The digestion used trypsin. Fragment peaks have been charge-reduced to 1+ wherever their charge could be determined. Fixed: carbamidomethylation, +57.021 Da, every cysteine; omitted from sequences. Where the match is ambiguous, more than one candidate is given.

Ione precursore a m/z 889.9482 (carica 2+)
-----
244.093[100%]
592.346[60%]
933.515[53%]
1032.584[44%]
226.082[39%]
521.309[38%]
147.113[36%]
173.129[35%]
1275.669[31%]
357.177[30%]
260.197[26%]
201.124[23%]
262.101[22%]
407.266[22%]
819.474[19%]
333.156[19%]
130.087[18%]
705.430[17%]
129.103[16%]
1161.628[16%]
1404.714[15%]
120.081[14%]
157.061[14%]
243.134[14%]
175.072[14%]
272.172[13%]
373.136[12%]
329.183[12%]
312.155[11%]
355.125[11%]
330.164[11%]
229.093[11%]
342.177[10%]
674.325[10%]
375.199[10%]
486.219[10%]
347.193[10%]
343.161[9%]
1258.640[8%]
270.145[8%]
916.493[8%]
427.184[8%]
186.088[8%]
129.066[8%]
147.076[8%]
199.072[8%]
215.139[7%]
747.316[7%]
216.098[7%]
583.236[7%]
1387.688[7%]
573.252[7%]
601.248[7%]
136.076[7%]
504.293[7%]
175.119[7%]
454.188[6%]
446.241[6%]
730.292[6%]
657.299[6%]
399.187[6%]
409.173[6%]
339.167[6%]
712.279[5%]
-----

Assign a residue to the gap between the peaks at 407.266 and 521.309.
Observed 114.043, residue mass 114.043, matched to asparagine (N).

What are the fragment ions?
147.113: y1 | 260.197: y2 | 407.266: y3 | 521.309: y4 | 592.346: y5 | 705.430: y6 | 819.474: y7 | 933.515: y8 | 1032.584: y9 | 1161.628: y10 | 1275.669: y11 | 1404.714: y12 | 175.072: b2 | 262.101: b3 | 747.316: b7 | 129.103: y1-H2O | 130.087: y1-NH3 | 916.493: y8-NH3 | 1258.640: y11-NH3 | 1387.688: y12-NH3 | 157.061: b2-H2O | 244.093: b3-H2O | 357.177: b4-H2O | 486.219: b5-H2O | 601.248: b6-NH3 | 730.292: b7-NH3 | 147.076: a2 | 173.129: int. SL-CO | 186.088: int. AN | 201.124: int. SL | 215.139: int. LE-CO | 229.093: int. NN | 243.134: int. LE | 312.155: int. SLE-H2O | 330.164: int. SLE | 333.156: int. ANF | 342.177: int. NNI | 343.161: int. NEV | 355.125: int. ENE-H2O | 373.136: int. ENE | 446.241: int. IANF | 120.081: Imm-F

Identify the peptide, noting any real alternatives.
1) SSSLENEVNNIANFIK: 99%